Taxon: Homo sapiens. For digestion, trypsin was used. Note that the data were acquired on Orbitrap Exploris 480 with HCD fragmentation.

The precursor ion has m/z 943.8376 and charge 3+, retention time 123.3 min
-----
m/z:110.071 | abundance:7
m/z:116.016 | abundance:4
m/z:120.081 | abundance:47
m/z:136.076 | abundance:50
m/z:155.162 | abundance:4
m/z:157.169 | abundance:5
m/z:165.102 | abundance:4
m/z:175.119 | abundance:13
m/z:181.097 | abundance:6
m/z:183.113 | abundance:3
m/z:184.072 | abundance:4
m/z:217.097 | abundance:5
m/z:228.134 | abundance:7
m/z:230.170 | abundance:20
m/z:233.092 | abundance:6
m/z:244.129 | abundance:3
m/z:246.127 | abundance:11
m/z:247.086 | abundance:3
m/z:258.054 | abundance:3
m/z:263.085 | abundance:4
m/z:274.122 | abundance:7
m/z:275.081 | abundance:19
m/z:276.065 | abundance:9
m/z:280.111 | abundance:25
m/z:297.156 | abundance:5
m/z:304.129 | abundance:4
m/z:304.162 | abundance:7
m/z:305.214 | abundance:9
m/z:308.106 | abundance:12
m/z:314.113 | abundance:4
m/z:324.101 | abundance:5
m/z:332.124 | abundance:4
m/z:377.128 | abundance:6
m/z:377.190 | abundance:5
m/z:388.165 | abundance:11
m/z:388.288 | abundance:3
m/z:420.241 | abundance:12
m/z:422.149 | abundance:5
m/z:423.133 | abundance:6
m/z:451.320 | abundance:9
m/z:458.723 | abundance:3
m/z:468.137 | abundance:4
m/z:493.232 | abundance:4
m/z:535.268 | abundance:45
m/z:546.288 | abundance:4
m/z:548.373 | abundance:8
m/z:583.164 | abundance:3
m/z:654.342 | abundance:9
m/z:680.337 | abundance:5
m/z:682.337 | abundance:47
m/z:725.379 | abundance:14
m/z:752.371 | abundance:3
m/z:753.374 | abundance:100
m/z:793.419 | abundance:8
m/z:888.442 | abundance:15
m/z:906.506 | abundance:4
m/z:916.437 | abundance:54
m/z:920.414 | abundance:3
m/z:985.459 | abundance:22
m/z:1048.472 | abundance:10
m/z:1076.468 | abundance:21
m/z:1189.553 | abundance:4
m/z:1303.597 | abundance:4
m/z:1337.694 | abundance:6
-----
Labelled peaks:
mz,ion
175.119,y1
304.162,y2
305.214,cleaved tag
546.288,y4
680.337,b3
793.419,b4
906.506,b5
920.414,y7
Likeliest peptide: (+304.21)-C(+57.02)NTLISLIEK(+304.21)ENMEIEER, 90%
Mods: a TMTpro tag on the N-terminus, carbamidomethylation on C1 and a TMTpro tag on K10; Elemental formula: C108[13C]14H207N27[15N]4O40S2; Theoretical neutral mass: 2828.4909 Da; Precursor error: +0.0 ppm; Bond coverage: 7 of 17; Protein match: SWI/SNF-related matrix-associated actin-dependent regulator of chromatin subfamily A member 1 (SMARCA1, P28370); Species: Homo sapiens